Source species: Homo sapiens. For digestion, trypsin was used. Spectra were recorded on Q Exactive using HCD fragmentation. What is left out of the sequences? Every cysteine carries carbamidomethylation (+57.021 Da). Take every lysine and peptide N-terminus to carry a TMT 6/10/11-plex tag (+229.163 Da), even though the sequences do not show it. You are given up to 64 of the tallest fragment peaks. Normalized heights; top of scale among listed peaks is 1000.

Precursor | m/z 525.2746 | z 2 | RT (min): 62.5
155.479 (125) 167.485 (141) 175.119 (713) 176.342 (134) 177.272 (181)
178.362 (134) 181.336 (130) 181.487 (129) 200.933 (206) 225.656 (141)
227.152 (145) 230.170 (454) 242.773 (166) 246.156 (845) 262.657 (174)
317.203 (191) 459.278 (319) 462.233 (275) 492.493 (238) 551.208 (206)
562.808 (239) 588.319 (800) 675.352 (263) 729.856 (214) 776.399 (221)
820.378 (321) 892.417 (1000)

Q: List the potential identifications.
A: SAAESEAR
How sure: high, 98%
Alternative assignments: none found

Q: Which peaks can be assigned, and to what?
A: y1 = 175.12, cleaved tag = 230.17, y2 = 246.16, b1 = 317.20, b3 = 459.28, y4 = 462.23, b4 = 588.32, b5 = 675.35